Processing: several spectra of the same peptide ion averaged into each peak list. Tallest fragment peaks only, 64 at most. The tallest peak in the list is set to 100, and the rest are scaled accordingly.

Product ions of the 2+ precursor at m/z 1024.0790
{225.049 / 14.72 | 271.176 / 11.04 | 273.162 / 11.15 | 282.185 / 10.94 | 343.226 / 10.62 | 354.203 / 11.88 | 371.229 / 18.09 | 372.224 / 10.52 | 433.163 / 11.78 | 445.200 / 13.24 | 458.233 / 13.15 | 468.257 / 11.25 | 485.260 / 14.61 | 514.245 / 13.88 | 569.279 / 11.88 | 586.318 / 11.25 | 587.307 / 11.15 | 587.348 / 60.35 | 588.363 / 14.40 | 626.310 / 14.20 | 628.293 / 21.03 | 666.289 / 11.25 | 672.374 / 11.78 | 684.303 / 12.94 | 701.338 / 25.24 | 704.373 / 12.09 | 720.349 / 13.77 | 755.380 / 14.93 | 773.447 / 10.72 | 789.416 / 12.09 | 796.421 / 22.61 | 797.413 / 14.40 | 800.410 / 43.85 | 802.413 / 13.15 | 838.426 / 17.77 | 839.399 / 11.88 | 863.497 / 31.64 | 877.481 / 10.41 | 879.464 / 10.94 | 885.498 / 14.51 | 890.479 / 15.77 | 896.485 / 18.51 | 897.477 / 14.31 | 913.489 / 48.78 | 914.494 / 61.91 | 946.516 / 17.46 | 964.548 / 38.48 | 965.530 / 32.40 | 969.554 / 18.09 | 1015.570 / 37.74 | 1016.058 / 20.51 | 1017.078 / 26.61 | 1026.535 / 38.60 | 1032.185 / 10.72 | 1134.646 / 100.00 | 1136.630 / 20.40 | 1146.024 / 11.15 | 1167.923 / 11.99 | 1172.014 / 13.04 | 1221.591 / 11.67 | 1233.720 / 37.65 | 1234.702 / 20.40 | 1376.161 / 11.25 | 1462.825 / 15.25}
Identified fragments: 587.35: y5+; 863.50: y7+ +YL; 964.55: y8+ +T; 1134.65: y10+ +GL; 1233.72: y11+ +V; 371.23: b4+; 485.26: b5+ +N; 586.32: b6+ +T; 701.34: b7+ +D; 913.49: b9+ +LV; 946.52: y8-H2O+; 773.45: y14-NH3++; 569.28: b6-NH3+; 684.30: b7-NH3+; 796.42: b8-H2O+; 797.41: b8-NH3+; 896.49: b9-NH3+; 343.23: a4+; 885.50: a9+; 1015.57: parent-NH3++; 897.48: b9-NH3+ isotope; 1016.06: parent-NH3++ isotope
Best candidate: GVITNTDLVGLTYLPMVIK
ID confidence: 99%
Calculated mass: 2046.1435 Da; Share of listed intensity explained: 46%; Residues the ladder does not order: G1-T4, G10-L11, Y13-L14, P15-K19

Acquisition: organism=Zea mays. Fragmentation type: CID.